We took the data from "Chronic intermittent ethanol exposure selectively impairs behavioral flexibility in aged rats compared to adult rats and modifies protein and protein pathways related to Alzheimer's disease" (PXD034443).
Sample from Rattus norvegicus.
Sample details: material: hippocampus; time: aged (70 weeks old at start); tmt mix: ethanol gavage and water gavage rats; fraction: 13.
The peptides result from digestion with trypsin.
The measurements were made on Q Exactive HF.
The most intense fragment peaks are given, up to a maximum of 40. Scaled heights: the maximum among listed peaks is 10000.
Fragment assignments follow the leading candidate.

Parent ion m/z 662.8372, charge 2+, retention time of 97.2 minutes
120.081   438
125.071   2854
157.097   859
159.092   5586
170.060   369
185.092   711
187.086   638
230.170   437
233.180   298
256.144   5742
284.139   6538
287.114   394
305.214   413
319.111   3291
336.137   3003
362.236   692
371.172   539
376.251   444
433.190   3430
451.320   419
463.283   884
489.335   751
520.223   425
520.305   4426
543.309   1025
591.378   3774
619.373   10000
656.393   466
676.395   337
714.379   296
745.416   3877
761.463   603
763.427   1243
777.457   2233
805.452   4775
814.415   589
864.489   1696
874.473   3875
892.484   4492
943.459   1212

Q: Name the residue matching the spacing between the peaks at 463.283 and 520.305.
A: The gap is 57.022, which matches glycine (G), residue mass 57.021.

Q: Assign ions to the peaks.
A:
- y2, 336.137
- y3, 433.190
- y4, 520.223
- b1, 362.236
- b2, 463.283
- b3, 520.305
- b4, 619.373
- b5, 805.452
- b6, 892.484
- b6-H2O, 874.473
- a4, 591.378
- a5, 777.457
- a6, 864.489
- int. GV, 157.097
- int. SP, 185.092
- int. PW-CO, 256.144
- int. PW, 284.139
- int. WSP, 371.172
- immonium W, 159.092
- intact tag, 305.214

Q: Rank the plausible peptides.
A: {"[TMTpro]-GTGVWSPWM": 0.99}